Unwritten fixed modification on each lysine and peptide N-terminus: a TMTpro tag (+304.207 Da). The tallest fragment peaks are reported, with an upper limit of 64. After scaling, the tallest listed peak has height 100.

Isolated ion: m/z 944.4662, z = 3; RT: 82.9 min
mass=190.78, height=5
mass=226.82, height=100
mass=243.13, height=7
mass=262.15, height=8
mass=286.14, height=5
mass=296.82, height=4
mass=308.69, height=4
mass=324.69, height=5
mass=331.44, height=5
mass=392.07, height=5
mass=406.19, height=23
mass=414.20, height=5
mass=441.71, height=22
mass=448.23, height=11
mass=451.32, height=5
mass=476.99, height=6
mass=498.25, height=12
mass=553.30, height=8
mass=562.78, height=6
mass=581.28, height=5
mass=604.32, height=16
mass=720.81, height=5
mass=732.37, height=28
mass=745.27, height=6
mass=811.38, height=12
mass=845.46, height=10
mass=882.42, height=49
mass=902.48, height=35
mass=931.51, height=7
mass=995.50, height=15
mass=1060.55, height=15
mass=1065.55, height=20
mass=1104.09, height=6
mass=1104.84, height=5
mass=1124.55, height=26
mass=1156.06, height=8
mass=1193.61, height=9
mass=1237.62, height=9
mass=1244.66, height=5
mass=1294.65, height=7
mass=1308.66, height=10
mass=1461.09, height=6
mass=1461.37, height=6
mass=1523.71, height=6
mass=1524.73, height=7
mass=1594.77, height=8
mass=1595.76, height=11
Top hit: TM[Oxidation]EEALELANDTQYGLGAGVWSR
Assignment confidence: 0.99
Also possible: -
Modified residues: oxidation on M2; Monoisotopic mass: 2830.3768 Da; Neutral mass: 2830.377 Da; Order taken from the database: T1-M2, N10-D11, G17-A18, G19-V20, S22-R23
Fragment assignments: int(LE) = 243.13; y2+ = 262.15; int(LAND) = 414.20; y3+ = 448.23; b2+ = 553.30; y5+ = 604.32; y7+ = 732.37; b4+ = 811.38; y8+ = 845.46; b5+ = 882.42; y9+ = 902.48; b6-CH4SO+ = 931.51; b6+ = 995.50; b7-CH4SO+ = 1060.55; y10+ = 1065.55; b7+ = 1124.55; y11+ = 1193.61; b8+ = 1237.62; b9-CH4SO+ = 1244.66; y12+ = 1294.65; b9+ = 1308.66; y14+ = 1523.71; y15+ = 1594.77

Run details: The digesting enzyme was trypsin. Instrument used: Orbitrap Fusion Lumos.